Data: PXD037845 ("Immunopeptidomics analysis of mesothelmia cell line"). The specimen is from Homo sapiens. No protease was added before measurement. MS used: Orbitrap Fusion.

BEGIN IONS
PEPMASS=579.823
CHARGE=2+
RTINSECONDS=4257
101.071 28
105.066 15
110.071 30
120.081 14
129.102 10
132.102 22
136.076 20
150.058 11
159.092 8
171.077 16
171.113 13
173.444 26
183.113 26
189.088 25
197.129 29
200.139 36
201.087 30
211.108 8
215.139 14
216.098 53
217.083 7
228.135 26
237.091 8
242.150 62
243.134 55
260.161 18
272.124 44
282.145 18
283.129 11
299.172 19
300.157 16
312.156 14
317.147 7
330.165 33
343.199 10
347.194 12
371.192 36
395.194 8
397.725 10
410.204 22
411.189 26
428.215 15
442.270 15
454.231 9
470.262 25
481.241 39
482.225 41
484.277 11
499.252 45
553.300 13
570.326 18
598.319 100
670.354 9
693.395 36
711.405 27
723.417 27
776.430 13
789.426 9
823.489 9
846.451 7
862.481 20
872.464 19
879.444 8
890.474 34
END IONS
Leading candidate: QVAEAVLTSQL
Certainty: very strong, 99%
Modified residues: none | Calculated monoisotopic mass: 1157.6292 Da | Intensity explained: 68% | Bond coverage: 9 of 10 | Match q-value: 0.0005 | Protein match: Histidine--tRNA ligase, mitochondrial (HARS2, P49590) | Neutral mass: 1157.631 Da
Labelled peaks:
- 101.071: a1
- 132.102: y1
- 171.077: int. TS-H2O
- 171.113: int. VA
- 189.088: int. TS
- 197.129: int. LT-H2O
- 200.139: a2
- 201.087: int. AE
- 211.108: b2-NH3
- 215.139: int. LT
- 216.098: int. SQ
- 228.135: b2
- 242.150: y2-H2O
- 243.134: y2-NH3
- 260.161: y2
- 272.124: int. AEA
- 282.145: b3-NH3
- 299.172: b3
- 300.157: int. VAE
- 317.147: int. TSQ
- 330.165: y3-NH3
- 347.194: y3
- 371.192: int. VAEA
- 410.204: b4-H2O
- 411.189: b4-NH3
- 428.215: b4
- 481.241: b5-H2O
- 482.225: b5-NH3
- 499.252: b5
- 570.326: a6
- 598.319: b6
- 693.395: b7-H2O
- 711.405: b7